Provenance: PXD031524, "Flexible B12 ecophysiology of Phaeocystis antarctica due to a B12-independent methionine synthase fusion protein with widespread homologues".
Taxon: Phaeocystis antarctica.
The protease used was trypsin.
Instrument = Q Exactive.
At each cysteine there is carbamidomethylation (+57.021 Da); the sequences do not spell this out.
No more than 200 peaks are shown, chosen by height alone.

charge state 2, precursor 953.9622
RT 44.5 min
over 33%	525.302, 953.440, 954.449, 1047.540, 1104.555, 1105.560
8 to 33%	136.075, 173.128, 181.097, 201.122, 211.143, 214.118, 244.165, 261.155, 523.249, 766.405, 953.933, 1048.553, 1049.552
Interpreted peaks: 244.165 y2, 525.302 y5, 766.405 y8, 1047.540 y11, 1104.555 y12, 214.118 b3, 523.249 int PPSPGS, 1105.560 y12 iso1
Best hit: AAAMTDELGPPSPGSPPSPK (prob. 0.90)
Modified residues: none
Molecular formula: C82H131N21O29S
Backbone bonds with an ion: 6 of 19
Protein: Mannitol dehydrogenase C-terminal domain-containing protein (PANT1444_LOCUS12560, A0A7S0ESJ1)
Position in protein: 91-110
Species: Phaeocystis antarctica
Measured neutral mass: 1905.910 Da
Order not fixed by the main ion series: M4-L8, P10-S12, P13-S15, P16-S18, P19-K20